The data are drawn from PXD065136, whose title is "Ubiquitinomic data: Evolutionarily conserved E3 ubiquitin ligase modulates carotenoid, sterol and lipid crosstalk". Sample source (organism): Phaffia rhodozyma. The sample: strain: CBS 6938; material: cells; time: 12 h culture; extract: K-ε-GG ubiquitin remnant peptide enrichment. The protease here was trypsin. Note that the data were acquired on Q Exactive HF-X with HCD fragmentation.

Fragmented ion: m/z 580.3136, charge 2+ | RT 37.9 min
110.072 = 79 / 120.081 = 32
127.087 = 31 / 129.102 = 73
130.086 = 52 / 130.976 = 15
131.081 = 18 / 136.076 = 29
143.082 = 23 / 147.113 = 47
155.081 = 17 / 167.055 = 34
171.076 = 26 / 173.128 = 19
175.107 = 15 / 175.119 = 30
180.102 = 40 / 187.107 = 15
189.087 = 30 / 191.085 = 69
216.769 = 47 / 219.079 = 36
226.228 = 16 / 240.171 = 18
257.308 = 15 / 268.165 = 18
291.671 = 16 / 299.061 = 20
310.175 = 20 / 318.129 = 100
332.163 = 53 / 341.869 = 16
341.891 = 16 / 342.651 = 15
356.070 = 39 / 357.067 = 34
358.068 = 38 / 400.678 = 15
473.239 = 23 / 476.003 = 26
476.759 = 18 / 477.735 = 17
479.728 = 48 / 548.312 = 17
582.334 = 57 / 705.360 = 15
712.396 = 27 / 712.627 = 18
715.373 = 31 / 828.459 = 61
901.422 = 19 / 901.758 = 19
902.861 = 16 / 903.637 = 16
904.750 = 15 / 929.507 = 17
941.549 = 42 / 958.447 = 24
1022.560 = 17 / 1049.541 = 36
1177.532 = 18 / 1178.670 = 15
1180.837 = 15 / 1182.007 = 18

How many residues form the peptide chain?
Residue count: 8.

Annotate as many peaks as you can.
147.113	y1
310.175	y2
473.239	y3
715.373	y4
828.459	y5
941.549	y6
219.079	b2
332.163	b3
129.102	y1-18
130.086	y1-17
155.081	b2-64
268.165	b3-64
191.085	a2
548.312	precursor-64^2
136.076	imm(Y)

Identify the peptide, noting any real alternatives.
M(ox)AILK(gg)YYK (99%)

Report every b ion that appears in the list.
b2 and b3.

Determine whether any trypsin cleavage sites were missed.
No, none.

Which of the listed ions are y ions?
y1, y2, y3, y4, y5 and y6.

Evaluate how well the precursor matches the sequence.
Calc. m/z 580.3126, error +1.7 ppm.